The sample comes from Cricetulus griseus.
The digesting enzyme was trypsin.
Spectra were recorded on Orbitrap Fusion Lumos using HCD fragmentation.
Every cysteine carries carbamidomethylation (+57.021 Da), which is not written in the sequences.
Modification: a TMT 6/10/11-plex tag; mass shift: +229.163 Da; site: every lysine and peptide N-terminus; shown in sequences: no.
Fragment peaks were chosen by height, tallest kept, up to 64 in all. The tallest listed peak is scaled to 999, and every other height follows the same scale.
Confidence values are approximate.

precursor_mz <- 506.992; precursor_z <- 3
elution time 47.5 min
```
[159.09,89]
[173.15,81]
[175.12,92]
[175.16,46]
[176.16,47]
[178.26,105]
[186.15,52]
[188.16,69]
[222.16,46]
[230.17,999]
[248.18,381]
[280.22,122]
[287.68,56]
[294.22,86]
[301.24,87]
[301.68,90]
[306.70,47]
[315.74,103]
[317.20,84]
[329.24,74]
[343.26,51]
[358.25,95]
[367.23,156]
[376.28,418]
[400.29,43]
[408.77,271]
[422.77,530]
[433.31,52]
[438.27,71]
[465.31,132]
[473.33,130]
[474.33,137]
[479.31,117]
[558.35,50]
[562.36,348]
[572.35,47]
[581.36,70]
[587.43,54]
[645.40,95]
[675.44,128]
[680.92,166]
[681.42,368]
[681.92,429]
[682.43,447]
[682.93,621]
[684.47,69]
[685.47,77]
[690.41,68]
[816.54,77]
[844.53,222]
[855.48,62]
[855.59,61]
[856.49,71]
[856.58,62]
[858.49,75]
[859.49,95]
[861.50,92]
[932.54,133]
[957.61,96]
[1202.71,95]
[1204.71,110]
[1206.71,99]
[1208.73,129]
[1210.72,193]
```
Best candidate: KAGEIWK (prob. 99%)
Mods: only the fixed ones; Chemical formula: C63[13C]12H122N13[15N]3O16; Theoretical neutral mass: 1517.9538 Da; Intensity explained: 37%; Backbone bonds with an ion: 6 of 6; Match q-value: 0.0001; Taxon: Cricetulus griseus; Measured neutral mass: 1517.954 Da
Fragment matches: 376.28: y1, 562.36: y2, 675.44: y3, 861.50: y5, 932.54: y6, 587.43: b1, 294.22: b1^2, 358.25: b3^2, 844.53: b4, 422.77: b4^2, 957.61: b5, 479.31: b5^2, 572.35: b6^2, 816.54: a4, 159.09: Imm-W, 230.17: tag ion